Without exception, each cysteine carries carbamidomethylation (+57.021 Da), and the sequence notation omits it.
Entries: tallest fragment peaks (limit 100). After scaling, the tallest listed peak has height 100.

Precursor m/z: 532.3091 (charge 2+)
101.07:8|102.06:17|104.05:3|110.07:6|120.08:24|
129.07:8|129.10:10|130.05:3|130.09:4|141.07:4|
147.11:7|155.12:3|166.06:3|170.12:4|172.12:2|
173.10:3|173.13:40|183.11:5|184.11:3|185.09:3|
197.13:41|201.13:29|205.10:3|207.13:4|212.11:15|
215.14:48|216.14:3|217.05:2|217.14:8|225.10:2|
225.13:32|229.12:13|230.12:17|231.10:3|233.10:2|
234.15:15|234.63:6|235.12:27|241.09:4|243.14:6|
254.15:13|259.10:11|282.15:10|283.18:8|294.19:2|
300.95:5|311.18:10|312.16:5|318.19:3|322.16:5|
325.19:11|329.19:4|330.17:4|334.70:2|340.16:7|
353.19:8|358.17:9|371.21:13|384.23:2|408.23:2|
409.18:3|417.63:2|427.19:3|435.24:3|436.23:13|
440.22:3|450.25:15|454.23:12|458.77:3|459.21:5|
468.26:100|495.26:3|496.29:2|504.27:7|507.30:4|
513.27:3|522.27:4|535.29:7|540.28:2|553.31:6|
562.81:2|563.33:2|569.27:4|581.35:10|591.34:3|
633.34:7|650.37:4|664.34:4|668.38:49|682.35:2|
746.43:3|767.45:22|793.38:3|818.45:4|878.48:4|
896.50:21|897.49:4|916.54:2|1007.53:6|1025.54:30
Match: FGLIHYVSK (0.90)
Formula: C52H78N12O12
Calculated monoisotopic mass: 1062.5862 Da
Error: +16.4 ppm
Share of listed intensity explained: 11%
Bonds covered: 7 of 8
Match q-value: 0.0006
Residues whose order the peaks leave open: Y6-V7
Explained peaks: 110.07 [Imm-H], 120.08 [Imm-F], 129.10 [y1-H2O], 130.09 [y1-NH3], 147.11 [y1], 205.10 [b2], 234.15 [y2], 318.19 [b3], 450.25 [b8-H2O++], 458.77 [y8++], 496.29 [y4], 633.34 [y5], 746.43 [y6], 916.54 [y8]

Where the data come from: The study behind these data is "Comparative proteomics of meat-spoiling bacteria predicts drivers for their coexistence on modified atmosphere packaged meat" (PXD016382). Sample details: material: bacterial cells; medium: meat simulation medium; time: exponential growth phase. Peptides were generated by digestion with trypsin. Instrument: Q Exactive HF-X, HCD.